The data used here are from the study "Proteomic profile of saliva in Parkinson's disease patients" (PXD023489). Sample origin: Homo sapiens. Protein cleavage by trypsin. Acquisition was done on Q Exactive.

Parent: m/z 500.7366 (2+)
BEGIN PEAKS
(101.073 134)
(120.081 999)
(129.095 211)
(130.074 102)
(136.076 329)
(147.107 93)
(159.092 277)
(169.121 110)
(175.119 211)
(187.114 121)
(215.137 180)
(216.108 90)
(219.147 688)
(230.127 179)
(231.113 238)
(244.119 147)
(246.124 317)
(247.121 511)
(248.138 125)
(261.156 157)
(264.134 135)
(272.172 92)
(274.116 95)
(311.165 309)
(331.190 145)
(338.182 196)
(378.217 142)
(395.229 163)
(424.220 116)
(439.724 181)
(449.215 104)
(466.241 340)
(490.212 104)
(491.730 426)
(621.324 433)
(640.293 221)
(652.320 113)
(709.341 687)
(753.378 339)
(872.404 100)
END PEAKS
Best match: QYGWQYR [0.99]
Modified residues: none; Molecular formula: C47H61N13O12; Monoisotopic mass: 999.4563 Da; Error: +2.4 ppm; Explained intensity: 33%; Backbone bonds with an ion: 6 of 6; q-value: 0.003; Protein's organism: Homo sapiens; Observed mass: 999.459 Da; Specificity: one end was not made by the enzyme; Order not fixed by the main ion series: none
What each peak is: y1 +R = 175.119; y2 +Y = 338.182; y3 +Q = 466.241; y4 +W = 652.320; y5 +G = 709.341; y6 +Y = 872.404; y3-NH3 = 449.215; b2-H2O = 274.116; a1 = 101.073; a2 = 264.134; precursor-H2O^2 = 491.730; imm. Y = 136.076; imm. W = 159.092